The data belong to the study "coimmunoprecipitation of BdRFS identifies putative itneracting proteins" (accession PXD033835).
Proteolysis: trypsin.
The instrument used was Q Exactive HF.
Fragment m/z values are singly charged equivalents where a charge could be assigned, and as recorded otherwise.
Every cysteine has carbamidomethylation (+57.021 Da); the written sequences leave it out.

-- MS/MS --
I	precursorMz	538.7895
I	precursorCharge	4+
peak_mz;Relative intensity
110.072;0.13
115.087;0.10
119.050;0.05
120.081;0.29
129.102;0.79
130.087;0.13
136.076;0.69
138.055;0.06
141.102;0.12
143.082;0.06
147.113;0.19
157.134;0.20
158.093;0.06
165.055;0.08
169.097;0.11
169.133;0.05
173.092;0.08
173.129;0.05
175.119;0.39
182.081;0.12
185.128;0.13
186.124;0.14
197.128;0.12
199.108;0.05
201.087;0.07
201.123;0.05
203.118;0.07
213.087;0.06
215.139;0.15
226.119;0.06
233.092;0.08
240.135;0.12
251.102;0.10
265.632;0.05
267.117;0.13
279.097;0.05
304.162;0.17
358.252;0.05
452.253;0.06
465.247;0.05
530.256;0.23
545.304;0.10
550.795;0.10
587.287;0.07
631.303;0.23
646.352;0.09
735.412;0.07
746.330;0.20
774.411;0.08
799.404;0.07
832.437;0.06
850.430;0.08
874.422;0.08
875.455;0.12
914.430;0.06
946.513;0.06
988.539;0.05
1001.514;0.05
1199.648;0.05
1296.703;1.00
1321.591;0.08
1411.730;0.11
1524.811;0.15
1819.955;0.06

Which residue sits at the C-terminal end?
R = arginine.

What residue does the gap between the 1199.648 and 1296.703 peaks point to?
A difference of 97.055 is observed; it matches proline (P), residue mass 97.053.

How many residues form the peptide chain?
Residues: 19.

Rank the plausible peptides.
LAEEGKLDPVVGRQDQIER (prob. 0.99)

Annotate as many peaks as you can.
a2 157.134 | y1-NH3 158.093 | y1 175.119 | b2 185.128 | y2 304.162 | y4 545.304 | y9^2 550.795 | y8 1001.514 | y10 1199.648 | y11 1296.703 | y12 1411.730 | y13 1524.811

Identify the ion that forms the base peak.
The ion y11 accounts for m/z 1296.703: the last 11 residues (PVVGRQDQIER), charge 1+.